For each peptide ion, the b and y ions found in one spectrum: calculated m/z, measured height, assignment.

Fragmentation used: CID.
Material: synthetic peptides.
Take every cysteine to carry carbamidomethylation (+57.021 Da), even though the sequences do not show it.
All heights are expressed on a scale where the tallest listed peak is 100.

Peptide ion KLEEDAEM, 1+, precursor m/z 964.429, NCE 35
371.229|5 = b(3)+
500.271|9 = b(4)+
594.208|1 = y(5)+
615.298|36 = b(5)+
686.336|33 = b(6)+
723.250|3 = y(6)+
815.378|100 = b(7)+
836.334|5 = y(7)+

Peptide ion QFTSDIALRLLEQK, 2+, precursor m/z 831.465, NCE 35
275.171|8 = y(2)+
404.214|4 = y(3)+
485.806|4 = y(8)++
517.298|8 = y(4)+
542.348|29 = y(9)++
579.241|8 = b(5)+
630.382|12 = y(5)+
643.377|8 = y(11)++
692.325|46 = b(6)+
693.901|25 = y(12)++
758.412|21 = b(13)++
767.435|100 = y(13)++
786.483|25 = y(6)+
899.567|17 = y(7)+
970.604|29 = y(8)+
1032.547|12 = b(9)+
1083.688|38 = y(9)+
1145.631|8 = b(10)+
1198.715|4 = y(10)+
1258.715|25 = b(11)+
1285.747|8 = y(11)+
1386.795|17 = y(12)+
1387.758|38 = b(12)+
1515.817|4 = b(13)+

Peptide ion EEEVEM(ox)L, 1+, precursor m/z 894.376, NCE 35
259.092|6 = b(2)+
279.137|12 = y(2)+
388.135|8 = b(3)+
408.180|41 = y(3)+
487.203|20 = b(4)+
507.248|25 = y(4)+
616.246|44 = b(5)+
636.291|32 = y(5)+
763.281|100 = b(6)+
765.333|3 = y(6)+

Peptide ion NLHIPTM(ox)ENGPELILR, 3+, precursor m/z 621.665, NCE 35
175.119|2 = y(1)+
201.147|2 = y(3)++
228.134|2 = b(2)+
288.203|32 = y(2)+
338.692|1 = b(6)++
365.193|9 = b(3)+
370.737|79 = y(6)++
399.248|15 = y(7)++
401.287|33 = y(3)+
412.210|15 = b(7)++
456.269|11 = y(8)++
476.731|29 = b(8)++
478.277|32 = b(4)+
514.371|23 = y(4)+
520.790|7 = y(9)++
533.753|47 = b(9)++
562.264|62 = b(10)++
575.330|4 = b(5)+
594.308|26 = y(10)++
610.790|100 = b(11)++
643.414|11 = y(5)+
644.832|6 = y(11)++
675.311|10 = b(12)++
676.378|13 = b(6)+
693.358|21 = y(12)++
731.853|18 = b(13)++
740.466|52 = y(6)+
749.900|3 = y(13)++
788.395|25 = b(14)++
797.488|36 = y(7)+
818.430|4 = y(14)++
823.413|13 = b(7)+
844.937|8 = b(15)++
874.972|1 = y(15)++
911.531|11 = y(8)+
952.456|10 = b(8)+
1040.573|7 = y(9)+
1066.499|7 = b(9)+
1123.520|10 = b(10)+

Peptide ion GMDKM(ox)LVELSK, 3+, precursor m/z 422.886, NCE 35
147.113|5 = y(1)+
189.069|5 = b(2)+
216.599|1 = b(4)++
234.145|8 = y(2)+
238.639|3 = y(4)++
288.174|19 = y(5)++
290.117|4 = b(5)++
304.096|2 = b(3)+
344.716|10 = y(6)++
347.229|52 = y(3)+
396.193|64 = b(7)++
432.191|3 = b(4)+
460.714|11 = b(8)++
476.271|100 = y(4)+
482.281|5 = y(8)++
517.256|7 = b(9)++
539.794|94 = y(9)++
560.772|5 = b(10)++
575.340|47 = y(5)+
579.227|16 = b(5)+
605.315|3 = y(10)++
688.424|9 = y(6)+
692.311|31 = b(6)+
791.379|6 = b(7)+

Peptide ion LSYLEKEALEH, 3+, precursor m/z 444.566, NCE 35
156.077|3 = y(1)+
201.123|11 = b(2)+
235.124|2 = y(4)++
285.119|3 = y(2)+
363.693|3 = y(6)++
364.187|3 = b(3)+
398.203|5 = y(3)+
428.214|14 = y(7)++
432.229|4 = b(7)++
467.748|2 = b(8)++
469.241|5 = y(4)+
477.271|1 = b(4)+
484.756|17 = y(8)++
524.290|9 = b(9)++
566.288|100 = y(9)++
588.811|12 = b(10)++
598.283|4 = y(5)+
606.313|3 = b(5)+
609.804|55 = y(10)++
726.378|1 = y(6)+
855.421|1 = y(7)+

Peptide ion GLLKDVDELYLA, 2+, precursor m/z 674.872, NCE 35
203.139|5 = y(2)+
366.202|5 = y(3)+
412.292|2 = b(4)+
479.286|4 = y(4)+
492.274|7 = b(9)++
527.319|3 = b(5)+
533.277|1 = y(9)++
573.806|52 = b(10)++
589.819|3 = y(10)++
608.329|7 = y(5)+
626.387|10 = b(6)+
630.348|100 = b(11)++
646.361|7 = y(11)++
723.356|2 = y(6)+
741.414|4 = b(7)+
870.457|8 = b(8)+
937.451|1 = y(8)+
983.541|28 = b(9)+
1146.604|54 = b(10)+

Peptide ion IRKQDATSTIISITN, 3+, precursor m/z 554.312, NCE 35
234.108|13 = y(2)+
347.193|1 = y(3)+
434.225|5 = y(4)+
501.272|3 = b(9)++
526.346|4 = b(4)+
614.356|25 = b(11)++
657.872|8 = b(12)++
714.414|55 = b(13)++
764.938|100 = b(14)++

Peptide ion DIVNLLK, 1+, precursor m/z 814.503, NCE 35
229.118|2 = b(2)+
260.197|3 = y(2)+
328.187|8 = b(3)+
373.281|10 = y(3)+
442.230|40 = b(4)+
487.324|23 = y(4)+
555.314|100 = b(5)+
586.392|21 = y(5)+
668.398|28 = b(6)+
699.476|33 = y(6)+

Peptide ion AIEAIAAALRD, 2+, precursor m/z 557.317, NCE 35
290.146|4 = y(2)+
385.208|2 = b(4)+
403.230|4 = y(3)+
474.267|4 = y(4)+
490.798|100 = b(10)++
498.292|4 = b(5)+
545.304|3 = y(5)+
569.329|3 = b(6)+
616.341|4 = y(6)+
640.366|4 = b(7)+
711.404|5 = b(8)+
729.425|1 = y(7)+
824.488|5 = b(9)+

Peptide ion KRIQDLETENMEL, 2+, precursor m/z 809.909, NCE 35
261.145|2 = y(2)+
398.287|1 = b(3)+
506.228|2 = y(4)+
526.346|6 = b(4)+
557.299|2 = b(9)++
614.320|8 = b(10)++
641.373|24 = b(5)+
679.840|22 = b(11)++
736.318|12 = y(6)+
744.362|100 = b(12)++
745.861|17 = y(12)++
754.457|11 = b(6)+
865.361|3 = y(7)+
883.500|24 = b(7)+
978.445|5 = y(8)+
984.547|5 = b(8)+
1093.472|3 = y(9)+
1113.590|17 = b(9)+
1227.633|7 = b(10)+
1358.673|4 = b(11)+
1490.716|2 = y(12)+

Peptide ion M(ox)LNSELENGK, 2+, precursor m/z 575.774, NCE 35
204.134|4 = y(2)+
261.127|38 = b(2)+
318.177|18 = y(3)+
345.177|4 = y(6)++
375.170|29 = b(3)+
445.714|3 = y(8)++
447.220|31 = y(4)+
462.202|9 = b(4)+
560.304|37 = y(5)+
591.244|9 = b(5)+
689.346|16 = y(6)+
704.328|9 = b(6)+
776.378|66 = y(7)+
833.371|12 = b(7)+
890.421|100 = y(8)+
947.414|6 = b(8)+
1003.505|19 = y(9)+
1004.435|13 = b(9)+

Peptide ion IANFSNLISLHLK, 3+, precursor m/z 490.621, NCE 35
185.128|8 = b(2)+
260.197|2 = y(2)+
299.171|2 = b(3)+
355.732|6 = y(6)++
397.256|1 = y(3)+
412.274|10 = y(7)++
446.240|3 = b(4)+
469.295|3 = y(8)++
510.340|3 = y(4)+
512.811|6 = y(9)++
586.345|13 = y(10)++
597.372|14 = y(5)+
605.833|21 = b(11)++
643.367|100 = y(11)++
647.315|4 = b(6)+
662.375|2 = b(12)++
678.885|48 = y(12)++
710.456|5 = y(6)+
760.399|5 = b(7)+

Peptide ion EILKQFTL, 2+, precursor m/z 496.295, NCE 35
233.150|37 = y(2)+
242.660|6 = b(4)++
243.134|13 = b(2)+
356.218|4 = b(3)+
375.231|24 = y(6)++
380.218|16 = y(3)+
430.747|100 = b(7)++
431.773|19 = y(7)++
484.313|6 = b(4)+
508.277|27 = y(4)+
612.372|2 = b(5)+
636.372|48 = y(5)+
749.456|34 = y(6)+
759.440|6 = b(6)+
860.488|21 = b(7)+